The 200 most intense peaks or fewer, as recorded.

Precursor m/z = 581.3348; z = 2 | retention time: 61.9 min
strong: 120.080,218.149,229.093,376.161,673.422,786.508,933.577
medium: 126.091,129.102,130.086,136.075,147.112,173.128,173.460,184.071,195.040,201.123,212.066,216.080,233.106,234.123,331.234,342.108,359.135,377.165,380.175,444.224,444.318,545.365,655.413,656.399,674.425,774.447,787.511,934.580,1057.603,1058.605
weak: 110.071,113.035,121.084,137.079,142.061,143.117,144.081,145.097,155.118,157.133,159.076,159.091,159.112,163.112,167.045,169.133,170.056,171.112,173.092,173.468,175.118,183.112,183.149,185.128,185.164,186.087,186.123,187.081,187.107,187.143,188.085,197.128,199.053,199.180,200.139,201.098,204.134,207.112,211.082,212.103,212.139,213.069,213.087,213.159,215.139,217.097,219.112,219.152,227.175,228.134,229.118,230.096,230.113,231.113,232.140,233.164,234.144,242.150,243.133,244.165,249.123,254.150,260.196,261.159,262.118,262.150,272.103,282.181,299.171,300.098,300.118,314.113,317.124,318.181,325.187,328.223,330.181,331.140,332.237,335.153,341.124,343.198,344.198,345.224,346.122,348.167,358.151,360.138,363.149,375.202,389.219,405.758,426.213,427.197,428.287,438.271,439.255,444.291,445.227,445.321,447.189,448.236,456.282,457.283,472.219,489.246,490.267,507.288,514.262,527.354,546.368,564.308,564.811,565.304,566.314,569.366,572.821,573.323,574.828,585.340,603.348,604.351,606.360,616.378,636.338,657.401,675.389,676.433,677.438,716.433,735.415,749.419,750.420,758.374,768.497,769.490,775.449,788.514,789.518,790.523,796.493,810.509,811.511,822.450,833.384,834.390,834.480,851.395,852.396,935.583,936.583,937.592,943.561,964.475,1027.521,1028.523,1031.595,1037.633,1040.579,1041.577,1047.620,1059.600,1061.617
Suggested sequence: NNFLQTLIAK
ID confidence: confident
PTMs: none
Calculated mass: 1160.6554 Da
Precursor mass error: -0.3 ppm
Matched intensity: 60%
Backbone bonds with an ion: 9 of 9
Stretches of unproven order: none
Fragment ions: 120.080 [imm F], 121.084 [imm F iso1], 129.102 [y1-H2O], 130.086 [y1-NH3], 147.112 [y1], 157.133 [int(IA-CO)], 185.128 [int(IA)], 187.143 [int(TL-CO)], 197.128 [int(TL-H2O)], 199.180 [int(LI-CO)], 200.139 [y2-H2O], 201.098 [a2], 201.123 [y2-NH3], 211.082 [b2-H2O], 212.066 [b2-NH3], 212.103 [int(QT-H2O)], 213.069 [b2-NH3 iso1], 215.139 [int(TL)], 218.149 [y2], 219.152 [y2 iso1], 227.175 [int(LI)], 229.093 [b2], 230.096 [b2 iso1], 230.113 [int(QT)], 233.164 [int(FL-CO)], 234.123 [int(NF-CO)], 242.150 [int(LQ)], 261.159 [int(FL)], 262.118 [int(NF)], 325.187 [int(LQT-H2O)], 328.223 [int(TLI)], 331.234 [y3], 332.237 [y3 iso1], 343.198 [int(LQT)], 344.198 [int(LQT) iso1], 348.167 [a3], 358.151 [b3-H2O], 359.135 [b3-NH3], 360.138 [b3-NH3 iso1], 375.202 [int(NFL)], 376.161 [b3], 377.165 [b3 iso1], 389.219 [int(FLQ)], 444.318 [y4], 445.321 [y4 iso1], 456.282 [int(LQTL)], 457.283 [int(LQTL) iso1], 472.219 [b4-NH3], 489.246 [b4], 490.267 [int(FLQT)], 527.354 [y5-H2O], 545.365 [y5], 546.368 [y5 iso1], 572.821 [prec-NH3^2+], 573.323 [prec-NH3^2+ iso1], 655.413 [y6-H2O], 656.399 [y6-NH3], 657.401 [y6-NH3 iso1], 673.422 [y6], 674.425 [y6 iso1], 768.497 [y7-H2O], 786.508 [y7], 787.511 [y7 iso1], 788.514 [y7 iso2], 789.518 [y7 iso3], 933.577 [y8], 934.580 [y8 iso1], 935.583 [y8 iso2], 936.583 [y8 iso3], 1047.620 [y9]

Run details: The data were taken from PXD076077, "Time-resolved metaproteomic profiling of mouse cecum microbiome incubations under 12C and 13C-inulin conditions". Cecal microbial cells incubated anaerobically at 37 °C in 10-fold diluted Gifu medium with 4 g/l inulin or U-13C-inulin; proteins trypsin-digested; label-free DDA LC-MS/MS on Orbitrap Fusion. enzyme=trypsin. The instrument was Orbitrap Fusion, and the fragmentation method was HCD.